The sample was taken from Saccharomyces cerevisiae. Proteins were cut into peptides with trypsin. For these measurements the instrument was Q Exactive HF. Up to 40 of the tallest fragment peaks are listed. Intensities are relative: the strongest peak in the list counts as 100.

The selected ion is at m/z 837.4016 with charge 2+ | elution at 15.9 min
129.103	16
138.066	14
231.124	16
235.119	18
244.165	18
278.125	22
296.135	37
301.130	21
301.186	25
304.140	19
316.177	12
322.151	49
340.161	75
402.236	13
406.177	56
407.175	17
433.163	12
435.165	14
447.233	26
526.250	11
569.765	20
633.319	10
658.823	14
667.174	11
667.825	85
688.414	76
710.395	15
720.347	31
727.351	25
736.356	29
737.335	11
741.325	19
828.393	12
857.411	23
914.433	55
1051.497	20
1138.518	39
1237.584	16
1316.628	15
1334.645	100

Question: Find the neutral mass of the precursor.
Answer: Mass (neutral) 1672.789 Da, computed as (m/z − 1.00728) × 2.

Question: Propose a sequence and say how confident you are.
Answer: TTHPVSHGHSGSSTGPK, secure, 99%

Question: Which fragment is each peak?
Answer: y1-H2O at 129.10, int. HP at 235.12, y2 at 244.17, y3 at 301.19, b3-H2O at 322.15, b3 at 340.16, y4 at 402.24, y11²⁺ at 526.25, y12²⁺ at 569.77, y7 at 633.32, y14-H2O²⁺ at 658.82, y14²⁺ at 667.83, y8 at 720.35, y15-H2O²⁺ at 727.35, y15²⁺ at 736.36, prec-H2O²⁺ at 828.39, y9 at 857.41, y10 at 914.43, y11 at 1051.50, y12 at 1138.52, y13 at 1237.58, y14-H2O at 1316.63, y14 at 1334.65

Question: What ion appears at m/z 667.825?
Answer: The peak at m/z 667.825 belongs to y14²⁺, i.e. the last 14 residues (PVSHGHSGSSTGPK), charge 2+.

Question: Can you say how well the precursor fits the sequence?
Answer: Theoretical m/z 837.4031; mass error -1.8 ppm.

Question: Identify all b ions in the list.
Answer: b3.